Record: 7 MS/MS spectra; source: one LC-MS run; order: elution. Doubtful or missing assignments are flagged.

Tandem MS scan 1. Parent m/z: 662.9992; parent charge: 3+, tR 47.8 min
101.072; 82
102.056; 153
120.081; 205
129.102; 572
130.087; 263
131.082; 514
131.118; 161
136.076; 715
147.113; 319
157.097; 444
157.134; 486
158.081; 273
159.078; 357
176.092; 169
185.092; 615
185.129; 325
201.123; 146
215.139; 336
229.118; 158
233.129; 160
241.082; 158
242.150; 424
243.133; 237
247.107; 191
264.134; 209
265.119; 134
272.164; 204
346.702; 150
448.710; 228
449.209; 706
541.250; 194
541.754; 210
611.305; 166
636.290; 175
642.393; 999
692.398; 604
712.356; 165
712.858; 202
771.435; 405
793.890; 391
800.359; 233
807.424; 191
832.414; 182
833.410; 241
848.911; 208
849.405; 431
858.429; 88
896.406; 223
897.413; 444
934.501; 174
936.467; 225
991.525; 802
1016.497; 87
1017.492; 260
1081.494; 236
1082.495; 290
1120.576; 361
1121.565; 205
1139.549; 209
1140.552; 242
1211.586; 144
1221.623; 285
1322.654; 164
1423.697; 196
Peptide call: no confident match
Measured neutral mass: 1985.976 Da

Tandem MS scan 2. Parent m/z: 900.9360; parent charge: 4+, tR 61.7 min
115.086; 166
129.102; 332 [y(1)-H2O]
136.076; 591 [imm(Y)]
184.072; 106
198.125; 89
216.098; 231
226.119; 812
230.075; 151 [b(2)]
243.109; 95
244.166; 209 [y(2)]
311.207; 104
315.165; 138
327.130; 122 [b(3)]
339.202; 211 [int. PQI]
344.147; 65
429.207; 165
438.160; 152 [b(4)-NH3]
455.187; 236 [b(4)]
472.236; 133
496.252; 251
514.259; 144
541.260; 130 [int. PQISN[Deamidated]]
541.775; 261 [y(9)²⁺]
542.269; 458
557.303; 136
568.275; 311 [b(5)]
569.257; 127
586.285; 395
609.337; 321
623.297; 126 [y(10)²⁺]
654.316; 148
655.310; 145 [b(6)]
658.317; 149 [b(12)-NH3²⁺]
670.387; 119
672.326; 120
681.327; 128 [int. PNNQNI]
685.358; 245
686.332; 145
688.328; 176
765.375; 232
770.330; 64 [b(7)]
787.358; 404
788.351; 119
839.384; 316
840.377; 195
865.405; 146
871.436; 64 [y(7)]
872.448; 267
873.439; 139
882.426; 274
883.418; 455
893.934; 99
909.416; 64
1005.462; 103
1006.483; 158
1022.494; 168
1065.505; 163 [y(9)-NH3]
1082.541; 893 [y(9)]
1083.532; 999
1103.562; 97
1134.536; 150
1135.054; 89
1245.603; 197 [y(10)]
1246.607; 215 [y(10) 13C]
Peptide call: NDPQISN[Deamidated]GYTKIPNNQNINNLYPNNVNHYPK via the M+2 peak [low, 40%]; NDPQISNGYTKIPNNQNIN[Deamidated]NLYPNNVNHYPK via the M+2 peak [very low, 10%]; NDPQISNGYTKIPNNQNINN[Deamidated]LYPNNVNHYPK via the M+2 peak [very low, 10%]; NDPQISNGYTKIPNN[Deamidated]QNINNLYPNNVNHYPK via the M+2 peak [very low, 10%]; other [very low, 30%]
Measured neutral mass: 3599.715 Da (M+2 peak)

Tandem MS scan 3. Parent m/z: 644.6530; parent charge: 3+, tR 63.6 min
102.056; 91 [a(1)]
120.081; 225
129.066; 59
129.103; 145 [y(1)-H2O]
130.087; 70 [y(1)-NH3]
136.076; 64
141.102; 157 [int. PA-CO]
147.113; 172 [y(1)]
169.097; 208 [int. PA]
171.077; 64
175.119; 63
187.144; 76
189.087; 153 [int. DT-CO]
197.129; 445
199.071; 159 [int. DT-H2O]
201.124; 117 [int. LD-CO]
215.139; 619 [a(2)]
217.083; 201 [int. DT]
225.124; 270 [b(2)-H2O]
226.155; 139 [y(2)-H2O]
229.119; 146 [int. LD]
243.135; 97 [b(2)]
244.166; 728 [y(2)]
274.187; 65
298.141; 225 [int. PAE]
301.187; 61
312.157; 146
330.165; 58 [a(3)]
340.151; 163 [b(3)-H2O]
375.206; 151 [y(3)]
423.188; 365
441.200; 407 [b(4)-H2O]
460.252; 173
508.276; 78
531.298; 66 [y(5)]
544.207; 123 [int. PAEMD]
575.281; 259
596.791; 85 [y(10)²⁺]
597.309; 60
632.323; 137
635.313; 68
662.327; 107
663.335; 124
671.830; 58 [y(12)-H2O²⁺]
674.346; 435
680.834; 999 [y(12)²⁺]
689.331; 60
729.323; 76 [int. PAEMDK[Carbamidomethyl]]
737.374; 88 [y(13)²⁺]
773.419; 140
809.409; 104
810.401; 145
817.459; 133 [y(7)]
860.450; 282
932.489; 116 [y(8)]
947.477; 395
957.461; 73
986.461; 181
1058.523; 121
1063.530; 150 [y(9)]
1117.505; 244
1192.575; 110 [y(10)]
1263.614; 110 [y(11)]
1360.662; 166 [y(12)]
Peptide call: ELDTLPAEMDK[Carbamidomethyl]TGVMPK [moderate, 70%]; other [very low, 30%]
Measured neutral mass: 1930.937 Da

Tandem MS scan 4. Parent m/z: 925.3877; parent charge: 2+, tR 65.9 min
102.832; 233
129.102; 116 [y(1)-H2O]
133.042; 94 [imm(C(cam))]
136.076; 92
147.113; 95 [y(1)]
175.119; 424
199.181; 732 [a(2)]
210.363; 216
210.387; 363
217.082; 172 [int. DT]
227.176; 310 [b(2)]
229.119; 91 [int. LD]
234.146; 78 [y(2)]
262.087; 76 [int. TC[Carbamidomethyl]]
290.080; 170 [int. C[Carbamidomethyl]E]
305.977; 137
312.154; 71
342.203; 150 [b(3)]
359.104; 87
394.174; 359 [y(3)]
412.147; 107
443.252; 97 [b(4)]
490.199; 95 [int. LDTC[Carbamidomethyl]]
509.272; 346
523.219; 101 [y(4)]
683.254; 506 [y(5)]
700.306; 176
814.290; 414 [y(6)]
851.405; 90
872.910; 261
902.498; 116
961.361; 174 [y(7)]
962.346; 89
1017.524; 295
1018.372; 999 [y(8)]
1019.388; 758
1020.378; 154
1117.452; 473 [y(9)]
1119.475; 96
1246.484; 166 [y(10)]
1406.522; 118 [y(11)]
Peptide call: ILDTC[Carbamidomethyl]EVGFMC[Carbamidomethyl]EC[Carbamidomethyl]SK via the M+1 peak [very high, 99%]
PTMs: carbamidomethylation on C5, carbamidomethylation on C11 and carbamidomethylation on C13
Elemental formula: C75H121N19O27S4
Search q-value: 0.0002
Measured neutral mass: 1848.761 Da (M+1 peak)

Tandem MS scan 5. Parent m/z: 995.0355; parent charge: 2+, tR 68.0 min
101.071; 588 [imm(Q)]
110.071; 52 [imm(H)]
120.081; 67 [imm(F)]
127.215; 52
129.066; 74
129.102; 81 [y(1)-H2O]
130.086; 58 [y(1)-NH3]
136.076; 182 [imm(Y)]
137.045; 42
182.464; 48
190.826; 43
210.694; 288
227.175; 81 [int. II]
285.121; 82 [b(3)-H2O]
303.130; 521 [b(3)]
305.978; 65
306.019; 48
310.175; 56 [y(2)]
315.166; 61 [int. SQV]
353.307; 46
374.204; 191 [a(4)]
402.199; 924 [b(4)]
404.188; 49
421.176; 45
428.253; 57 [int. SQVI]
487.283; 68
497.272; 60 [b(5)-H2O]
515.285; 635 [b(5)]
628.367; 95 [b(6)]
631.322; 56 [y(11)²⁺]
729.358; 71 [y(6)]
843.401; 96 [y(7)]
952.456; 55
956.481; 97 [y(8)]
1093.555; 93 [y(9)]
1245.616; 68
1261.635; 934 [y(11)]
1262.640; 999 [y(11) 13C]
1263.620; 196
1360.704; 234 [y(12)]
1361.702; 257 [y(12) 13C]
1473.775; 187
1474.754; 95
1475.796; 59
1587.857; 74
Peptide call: SSQVIIVPAHINSGFQYK via the M+1 peak [very high, 99%]
PTMs: none
Elemental formula: C91H142N24O26
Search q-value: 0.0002
Measured neutral mass: 1988.056 Da (M+1 peak)

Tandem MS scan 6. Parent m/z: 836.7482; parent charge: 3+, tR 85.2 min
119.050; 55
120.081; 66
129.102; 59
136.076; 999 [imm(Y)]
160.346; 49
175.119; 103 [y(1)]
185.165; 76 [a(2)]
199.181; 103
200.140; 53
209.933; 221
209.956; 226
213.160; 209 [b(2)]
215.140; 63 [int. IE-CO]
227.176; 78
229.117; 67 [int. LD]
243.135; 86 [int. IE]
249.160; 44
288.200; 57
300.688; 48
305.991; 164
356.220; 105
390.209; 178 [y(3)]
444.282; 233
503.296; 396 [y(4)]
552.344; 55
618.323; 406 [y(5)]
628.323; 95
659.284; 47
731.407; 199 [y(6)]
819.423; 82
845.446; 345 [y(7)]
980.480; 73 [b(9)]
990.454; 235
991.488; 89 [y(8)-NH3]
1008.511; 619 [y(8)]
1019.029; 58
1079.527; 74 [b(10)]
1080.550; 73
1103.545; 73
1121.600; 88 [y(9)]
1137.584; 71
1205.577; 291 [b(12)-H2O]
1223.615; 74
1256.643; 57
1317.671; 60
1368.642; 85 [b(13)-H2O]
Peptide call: IVIEGHTDDVGSYIYNLDLSQR via the M+1 peak [very high, 99%]
PTMs: none
Elemental formula: C110H171N29O38
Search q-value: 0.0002
Measured neutral mass: 2507.223 Da (M+1 peak)

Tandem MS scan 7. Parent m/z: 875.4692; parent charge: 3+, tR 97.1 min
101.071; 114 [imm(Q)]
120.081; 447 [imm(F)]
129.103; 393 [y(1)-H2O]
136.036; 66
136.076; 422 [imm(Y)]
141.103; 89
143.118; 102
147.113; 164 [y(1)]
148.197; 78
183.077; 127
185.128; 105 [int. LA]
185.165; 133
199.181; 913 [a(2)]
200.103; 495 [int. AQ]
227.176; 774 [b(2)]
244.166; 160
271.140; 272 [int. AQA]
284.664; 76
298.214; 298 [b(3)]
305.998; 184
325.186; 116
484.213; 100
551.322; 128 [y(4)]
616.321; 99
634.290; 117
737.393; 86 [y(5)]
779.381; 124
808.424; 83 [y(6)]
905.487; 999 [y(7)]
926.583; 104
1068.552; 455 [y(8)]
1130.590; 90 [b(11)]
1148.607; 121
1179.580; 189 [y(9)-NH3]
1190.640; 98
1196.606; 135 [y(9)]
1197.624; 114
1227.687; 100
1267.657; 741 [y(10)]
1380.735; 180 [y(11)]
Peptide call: LLAQALGANYDLIAQYPAWEFKK via the M+1 peak [very high, 98%]
PTMs: none
Elemental formula: C125H187N29O33
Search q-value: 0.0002
Measured neutral mass: 2623.386 Da (M+1 peak)

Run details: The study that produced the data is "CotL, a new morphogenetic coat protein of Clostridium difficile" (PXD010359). The biological material was derived from Clostridioides difficile 630. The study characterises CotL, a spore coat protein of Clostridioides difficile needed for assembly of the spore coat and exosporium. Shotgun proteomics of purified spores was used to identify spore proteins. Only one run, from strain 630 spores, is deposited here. Sample conditions: strain: 630; material: spores; extract: total spore proteins, urea 8 M. Digestion protease: trypsin. Instrument used: Q Exactive HF. Fragmentation used: HCD.